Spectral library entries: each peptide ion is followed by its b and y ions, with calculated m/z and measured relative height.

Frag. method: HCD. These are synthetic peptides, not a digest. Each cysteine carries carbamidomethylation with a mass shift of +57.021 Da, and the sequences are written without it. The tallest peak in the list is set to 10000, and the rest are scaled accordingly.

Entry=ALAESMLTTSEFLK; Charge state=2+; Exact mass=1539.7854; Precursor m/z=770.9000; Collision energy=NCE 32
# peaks
147.113 <1300> y1
185.128 <10000> b2
256.166 <4299> b3
260.197 <1300> y2
407.265 <2500> y3
472.240 <500> b5
536.308 <1200> y4
603.281 <700> b6
623.340 <2400> y5
643.321 <400> y11(2+)
716.365 <200> b7
724.388 <3201> y6
825.435 <7402> y7
938.519 <5498> y8
1069.560 <2900> y9
1156.592 <5498> y10
1285.634 <2400> y11
1356.672 <3101> y12

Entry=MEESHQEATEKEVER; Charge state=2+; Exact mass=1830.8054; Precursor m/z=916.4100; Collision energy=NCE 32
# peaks
175.119 <2900> y1
304.162 <1600> y2
403.230 <1899> y3
532.273 <1700> y4
609.802 <1500> y10(2+)
614.224 <2200> b5
660.367 <1700> y5
678.331 <6001> y11(2+)
721.847 <6802> y12(2+)
742.282 <2400> b6
786.368 <6299> y13(2+)
850.890 <2500> y14(2+)
871.325 <3899> b7
890.458 <2500> y7
961.495 <6899> y8
1090.537 <10000> y9
1218.596 <7700> y10
1355.655 <2000> y11

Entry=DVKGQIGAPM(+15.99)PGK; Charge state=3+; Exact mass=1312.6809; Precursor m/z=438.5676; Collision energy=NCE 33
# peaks
147.113 <900> y1
204.134 <900> y2
215.103 <600> b2
264.642 <300> b5(2+)
273.141 <3101> y5(2+)
301.187 <10000> y3
321.184 <200> b6(2+)
349.695 <200> b7(2+)
400.219 <700> b4
448.222 <800> y4
528.278 <5698> b5
545.275 <5298> y5
550.300 <300> y11(2+)
616.312 <700> y6
641.362 <200> b6
673.334 <1801> y7
698.383 <1100> b7
769.420 <200> b8

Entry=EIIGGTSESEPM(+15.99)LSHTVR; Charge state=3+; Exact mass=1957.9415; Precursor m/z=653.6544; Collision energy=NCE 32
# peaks
175.119 <1500> y1
243.134 <8301> b2
274.187 <800> y2
356.218 <300> b3
375.235 <1700> y3
413.239 <300> b4
478.753 <7598> y8(2+)
512.294 <1899> y4
586.790 <1801> y10(2+)
599.326 <3101> y5
651.311 <1000> y11(2+)
694.827 <2700> y12(2+)
712.410 <1801> y6
745.351 <1100> y13(2+)
773.862 <2400> y14(2+)
802.373 <5898> y15(2+)
858.915 <2700> y16(2+)
956.498 <10000> y8
1085.541 <1500> y9
1172.573 <2200> y10
1301.615 <500> y11
1388.647 <500> y12

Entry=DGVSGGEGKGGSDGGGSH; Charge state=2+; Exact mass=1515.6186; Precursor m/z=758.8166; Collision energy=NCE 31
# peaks
156.077 <10000> y1
173.056 <1200> b2
243.109 <1500> y2
272.124 <2100> b3
300.130 <1100> y3
357.152 <600> y4
359.156 <1400> b4
414.173 <4199> y5
458.199 <800> y11(2+)
473.199 <500> b6
529.200 <800> y6
551.231 <1200> y13(2+)
579.742 <3401> y14(2+)
616.232 <600> y7
623.258 <7700> y15(2+)
672.792 <700> y16(2+)
701.303 <3999> y17(2+)
730.275 <5698> y9
858.370 <1400> y10
915.391 <3799> y11
1044.434 <800> y12
1101.456 <700> y13
1103.460 <1700> b13
1158.477 <2300> y14
1160.481 <700> b14
1245.509 <3201> y15
1274.524 <600> b16
1361.556 <1200> b17

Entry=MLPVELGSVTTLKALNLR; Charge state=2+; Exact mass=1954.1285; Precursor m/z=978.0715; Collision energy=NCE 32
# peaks
175.119 <400> y1
245.132 <800> b2
288.203 <100> y2
342.185 <600> b3
402.246 <300> y3
441.253 <200> b4
515.330 <500> y4
570.296 <1000> b5
586.367 <1000> y5
608.375 <200> y11(2+)
636.885 <400> y12(2+)
683.380 <400> b6
693.427 <800> y13(2+)
714.462 <800> y6
740.401 <100> b7
757.949 <1300> y14(2+)
807.483 <400> y15(2+)
827.546 <500> y7
856.009 <10000> y16(2+)
912.551 <400> y17(2+)
928.594 <800> y8
1029.641 <2800> y9
1128.710 <1000> y10
1215.742 <1200> y11
1272.763 <4299> y12
1385.848 <1801> y13
1514.890 <1200> y14
1613.958 <300> y15
1711.011 <800> y16

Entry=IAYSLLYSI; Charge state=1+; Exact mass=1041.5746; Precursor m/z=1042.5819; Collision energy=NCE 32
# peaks
185.128 <3621> b2
219.134 <1552> y2
348.192 <5171> b3
435.224 <10000> b4
548.308 <9136> b5
661.392 <2069> b6

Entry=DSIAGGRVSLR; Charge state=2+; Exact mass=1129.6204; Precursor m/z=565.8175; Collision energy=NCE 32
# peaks
175.119 <1899> y1
203.066 <500> b2
316.150 <800> b3
372.727 <200> y7(2+)
375.235 <200> y3
387.187 <500> b4
408.246 <300> y8(2+)
464.788 <300> y9(2+)
474.303 <300> y4
508.304 <10000> y10(2+)
657.331 <200> b7
744.448 <200> y7
815.485 <200> y8
843.432 <200> b9
956.516 <700> b10

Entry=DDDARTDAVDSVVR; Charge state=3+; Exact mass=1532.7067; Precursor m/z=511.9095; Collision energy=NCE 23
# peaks
175.119 <400> y1
230.648 <200> y4(2+)
231.061 <1899> b2
274.187 <1200> y2
288.161 <700> y5(2+)
337.695 <700> y6(2+)
346.088 <500> b3
373.256 <1100> y3
395.154 <600> b7(2+)
430.673 <2100> b8(2+)
460.288 <3401> y4
480.207 <700> b9(2+)
537.720 <500> b10(2+)
559.302 <400> y10(2+)
573.226 <200> b5
575.315 <10000> y5
581.236 <200> b11(2+)
594.820 <1300> y11(2+)
652.334 <4399> y12(2+)
674.274 <100> b6
674.383 <900> y6
709.847 <400> y13(2+)
745.420 <300> y7
789.301 <800> b7
860.338 <4600> b8
959.406 <600> b9
1074.433 <100> b10

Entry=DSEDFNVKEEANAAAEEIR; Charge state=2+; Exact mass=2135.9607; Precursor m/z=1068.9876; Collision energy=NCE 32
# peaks
175.119 <2400> y1
203.066 <1200> b2
288.203 <3401> y2
332.109 <1500> b3
417.246 <1500> y3
447.136 <4500> b4
546.288 <1300> y4
594.204 <2100> b5
617.325 <2300> y5
665.833 <1899> y12(2+)
688.362 <2500> y6
708.247 <2200> b6
715.368 <600> y13(2+)
725.310 <100> b13(2+)
759.400 <2300> y7
807.316 <2900> b7
845.923 <2200> y15(2+)
873.442 <3101> y8
903.437 <900> y16(2+)
935.411 <300> b8
944.480 <4800> y9
967.958 <300> y17(2+)
1011.474 <1500> y18(2+)
1064.453 <1400> b9
1073.522 <6001> y10
1193.496 <700> b10
1202.565 <9600> y11
1264.533 <200> b11
1330.660 <10000> y12
1378.576 <200> b12
1429.728 <2300> y13
1520.650 <200> b14
1543.771 <1600> y14
1690.839 <100> y15
1805.866 <100> y16
1849.772 <200> b17

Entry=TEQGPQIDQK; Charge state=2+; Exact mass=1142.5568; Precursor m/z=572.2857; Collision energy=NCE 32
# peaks
147.113 <1801> y1
231.098 <6001> b2
275.171 <3601> y2
359.156 <1000> b3
364.701 <1000> y6(2+)
390.198 <4700> y3
393.211 <300> y7(2+)
416.178 <800> b4
457.241 <1100> y8(2+)
503.282 <2600> y4
631.341 <500> y5
641.289 <300> b6
728.394 <4800> y6
754.373 <200> b7
785.415 <10000> y7
913.474 <2600> y8
1042.516 <100> y9

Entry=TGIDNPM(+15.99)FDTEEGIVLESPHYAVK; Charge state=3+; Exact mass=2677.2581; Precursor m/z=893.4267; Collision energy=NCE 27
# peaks
147.113 <2300> y1
159.076 <700> b2
246.181 <700> y2
272.160 <1500> b3
317.218 <900> y3
387.187 <2600> b4
401.216 <600> y7(2+)
465.738 <500> y8(2+)
480.282 <900> y4
501.230 <3201> b5
522.280 <2100> y9(2+)
571.814 <2100> y10(2+)
598.283 <300> b6
617.341 <800> y5
628.356 <400> y11(2+)
656.867 <600> y12(2+)
714.393 <4700> y6
745.319 <1100> b7
801.425 <6899> y7
836.433 <600> y15(2+)
892.387 <1100> b8
893.947 <7900> y16(2+)
930.468 <9102> y8
967.481 <1000> y17(2+)
1007.414 <800> b9
1040.998 <800> y18(2+)
1043.552 <9902> y9
1089.525 <10000> y19(2+)
1099.999 <300> b20(2+)
1108.462 <600> b10
1142.620 <7002> y10
1146.546 <1600> y20(2+)
1204.060 <1300> y21(2+)
1237.504 <800> b11
1312.726 <1500> y12
1366.547 <600> b12
1423.568 <4099> b13
1441.769 <600> y13
1536.652 <1500> b14
1635.721 <400> b15
1671.859 <200> y15